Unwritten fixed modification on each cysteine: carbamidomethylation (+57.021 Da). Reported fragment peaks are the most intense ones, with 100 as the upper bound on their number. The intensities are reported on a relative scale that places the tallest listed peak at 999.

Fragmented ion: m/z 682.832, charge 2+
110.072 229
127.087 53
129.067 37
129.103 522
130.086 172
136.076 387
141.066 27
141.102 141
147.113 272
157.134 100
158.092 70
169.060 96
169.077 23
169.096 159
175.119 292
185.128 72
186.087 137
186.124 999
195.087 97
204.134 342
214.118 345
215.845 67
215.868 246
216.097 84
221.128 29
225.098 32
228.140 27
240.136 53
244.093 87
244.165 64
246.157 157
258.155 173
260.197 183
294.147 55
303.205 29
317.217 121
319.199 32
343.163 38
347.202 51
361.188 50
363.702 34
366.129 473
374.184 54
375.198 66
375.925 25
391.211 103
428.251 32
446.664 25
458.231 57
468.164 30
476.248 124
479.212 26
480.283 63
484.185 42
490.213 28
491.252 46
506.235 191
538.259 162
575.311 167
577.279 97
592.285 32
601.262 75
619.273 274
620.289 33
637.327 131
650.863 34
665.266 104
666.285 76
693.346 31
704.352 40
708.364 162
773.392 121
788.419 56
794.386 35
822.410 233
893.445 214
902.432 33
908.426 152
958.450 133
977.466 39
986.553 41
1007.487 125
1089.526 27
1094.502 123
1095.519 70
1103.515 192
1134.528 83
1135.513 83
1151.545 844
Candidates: {"NVGSNANAVYEAR": "confident, 99%"}
Bond coverage: 10 of 12; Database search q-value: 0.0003; From protein: Subtilisin-like protease (LOC100837181, I1IEK4); Location: 694-706; Taxon: Brachypodium distachyon; Observed mass: 1363.649 Da; Order not shown by the fragments: N1-V2, G3-S4
Interpreted peaks:
- 175.119: y1
- 246.157: y2
- 375.198: y3
- 538.259: y4
- 637.327: y5
- 708.364: y6
- 822.410: y7
- 893.445: y8
- 1007.487: y9
- 1151.545: y11
- 214.118: b2
- 158.092: y1-NH3
- 1134.528: y11-NH3
- 186.124: a2
- 136.076: Imm-Y

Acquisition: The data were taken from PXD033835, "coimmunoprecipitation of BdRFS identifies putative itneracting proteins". The sample was prepared from Brachypodium distachyon. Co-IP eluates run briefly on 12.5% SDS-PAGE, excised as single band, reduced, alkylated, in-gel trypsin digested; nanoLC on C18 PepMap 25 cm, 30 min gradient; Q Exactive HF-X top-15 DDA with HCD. Conditions of this sample: material: leaf; health: healthy; extract: co-immunoprecipitation eluate, in-gel trypsin digest. The digestion used trypsin. These are deconvoluted peaks, so an ion of higher charge, the precursor included, can appear at its 1+ m/z.